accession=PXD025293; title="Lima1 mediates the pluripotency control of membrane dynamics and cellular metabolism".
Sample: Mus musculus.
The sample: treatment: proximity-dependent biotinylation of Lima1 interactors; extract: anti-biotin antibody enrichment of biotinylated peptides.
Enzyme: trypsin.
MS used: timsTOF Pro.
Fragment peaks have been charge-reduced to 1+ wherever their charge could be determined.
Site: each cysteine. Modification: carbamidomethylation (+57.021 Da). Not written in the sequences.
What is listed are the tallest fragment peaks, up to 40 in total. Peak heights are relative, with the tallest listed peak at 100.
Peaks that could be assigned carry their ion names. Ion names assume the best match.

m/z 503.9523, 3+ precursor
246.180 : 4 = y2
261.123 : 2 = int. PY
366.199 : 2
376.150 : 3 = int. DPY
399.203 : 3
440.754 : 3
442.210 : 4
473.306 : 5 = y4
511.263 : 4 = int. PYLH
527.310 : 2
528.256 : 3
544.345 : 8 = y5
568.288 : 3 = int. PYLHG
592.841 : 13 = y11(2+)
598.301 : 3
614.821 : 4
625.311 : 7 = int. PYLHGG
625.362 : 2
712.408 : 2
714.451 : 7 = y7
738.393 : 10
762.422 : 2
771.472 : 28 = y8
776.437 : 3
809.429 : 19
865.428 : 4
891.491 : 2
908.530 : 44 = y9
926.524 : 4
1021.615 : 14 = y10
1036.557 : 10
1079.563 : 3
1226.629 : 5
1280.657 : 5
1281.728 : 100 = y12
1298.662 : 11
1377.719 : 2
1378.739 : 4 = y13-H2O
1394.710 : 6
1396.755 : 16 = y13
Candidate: LDPYLHGGIAVQVK
Reliability: 0.99
Molecular formula: C70H112N18O19
Calculated monoisotopic mass: 1508.8351 Da
Mass error: -0.0 ppm
Explained intensity: 70%
Bond coverage: 10 of 13
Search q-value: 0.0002
Protein match: Ubiquitin-like modifier-activating enzyme 6 (Uba6, Q8C7R4)
Residues: 279-292
Protein's organism: Mus musculus